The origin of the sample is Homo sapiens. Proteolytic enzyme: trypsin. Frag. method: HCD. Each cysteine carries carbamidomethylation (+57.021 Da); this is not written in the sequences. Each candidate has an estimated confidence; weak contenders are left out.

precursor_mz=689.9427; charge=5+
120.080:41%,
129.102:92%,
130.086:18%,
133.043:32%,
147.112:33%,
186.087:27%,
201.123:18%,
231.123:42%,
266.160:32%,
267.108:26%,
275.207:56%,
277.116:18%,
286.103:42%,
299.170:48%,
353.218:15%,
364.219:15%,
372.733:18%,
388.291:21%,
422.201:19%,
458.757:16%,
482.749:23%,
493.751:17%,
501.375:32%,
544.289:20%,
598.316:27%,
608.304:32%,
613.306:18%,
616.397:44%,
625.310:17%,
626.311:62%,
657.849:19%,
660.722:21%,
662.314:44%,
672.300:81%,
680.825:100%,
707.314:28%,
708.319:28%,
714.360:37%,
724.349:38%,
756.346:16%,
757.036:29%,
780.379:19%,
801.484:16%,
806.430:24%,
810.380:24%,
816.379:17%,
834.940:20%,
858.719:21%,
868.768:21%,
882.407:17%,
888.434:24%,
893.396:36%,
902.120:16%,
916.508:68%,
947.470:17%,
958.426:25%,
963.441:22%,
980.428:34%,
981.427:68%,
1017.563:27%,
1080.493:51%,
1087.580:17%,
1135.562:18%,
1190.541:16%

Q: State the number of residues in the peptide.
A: Length: 29 residues.

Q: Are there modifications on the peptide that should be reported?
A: Reportable modification: yes; deamidation on N22.

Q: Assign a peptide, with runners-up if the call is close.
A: KHEAFETDFTVHKDRVNDVCTN(+0.98)GQDLIKK
Certainty: high

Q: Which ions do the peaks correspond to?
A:
120.08	imm F
129.10	y1-H2O+
130.09	y1-NH3+
133.04	imm C(cam)
147.11	y1+
266.16	b2+
275.21	y2+
364.22	y6-NH3++
372.73	y6++
388.29	y3+
422.20	b7++
458.76	y8++
501.38	y4+
613.31	b5+
616.40	y5+
714.36	y18+++
757.04	b19+++
801.48	y7+
810.38	b20+++
882.41	b22+++
902.12	y23+++
916.51	y8+
958.43	b8+
1017.56	y9+

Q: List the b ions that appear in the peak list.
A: b2, b5, b7, b8, b19, b20 and b22.

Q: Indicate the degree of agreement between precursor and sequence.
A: Against the calculated m/z of 689.9419, the error is +1.1 ppm.

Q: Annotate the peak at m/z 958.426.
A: m/z 958.426 corresponds to b8+, i.e. the first 8 residues (KHEAFETD), charge 1+.